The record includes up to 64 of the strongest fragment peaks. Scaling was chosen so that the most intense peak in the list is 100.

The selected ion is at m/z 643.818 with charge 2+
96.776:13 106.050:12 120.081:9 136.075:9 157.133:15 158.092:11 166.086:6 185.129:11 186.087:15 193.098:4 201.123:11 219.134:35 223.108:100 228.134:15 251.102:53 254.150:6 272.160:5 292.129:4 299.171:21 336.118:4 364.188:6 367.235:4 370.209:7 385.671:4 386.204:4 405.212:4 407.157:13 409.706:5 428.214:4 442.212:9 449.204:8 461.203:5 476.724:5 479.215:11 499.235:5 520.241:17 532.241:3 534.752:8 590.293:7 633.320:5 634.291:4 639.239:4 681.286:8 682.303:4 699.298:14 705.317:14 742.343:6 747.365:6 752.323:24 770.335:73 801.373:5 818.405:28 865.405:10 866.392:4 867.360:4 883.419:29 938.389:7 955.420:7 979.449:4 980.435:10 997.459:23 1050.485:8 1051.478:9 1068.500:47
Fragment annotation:
  106.050 y1
  219.134 y2
  251.102 b2
  364.188 b3
  699.298 b5
  770.335 b6
  883.419 b7
  997.459 b8
  1068.500 b9
  201.123 y2-H2O
  272.160 y3-H2O
  386.204 y4-H2O
  681.286 b5-H2O
  752.323 b6-H2O
  865.405 b7-H2O
  979.449 b8-H2O
  980.435 b8-NH3
  1050.485 b9-H2O
  1051.478 b9-NH3
  223.108 a2
  742.343 a6
  157.133 int AI-CO
  158.092 int NA-CO
  185.129 int AI
  186.087 int NA
  228.134 int IN
  299.171 int AIN
  336.118 int D(+57.02)Y
  370.209 int AINA
  407.157 int D(+57.02)YA
  449.204 int YLD(+57.02)
  520.241 int LD(+57.02)YA
  136.075 immonium Y
Assignment: SYLD(+57.02)YAINALS
Match confidence: unlikely
Lower-ranked matches: none

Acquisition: Recorded for this sample: organism: Synechococcus; treatment: cyanophage infection. Protein digestion was performed with trypsin. MS2 spectra: HCD, acquired on Q Exactive.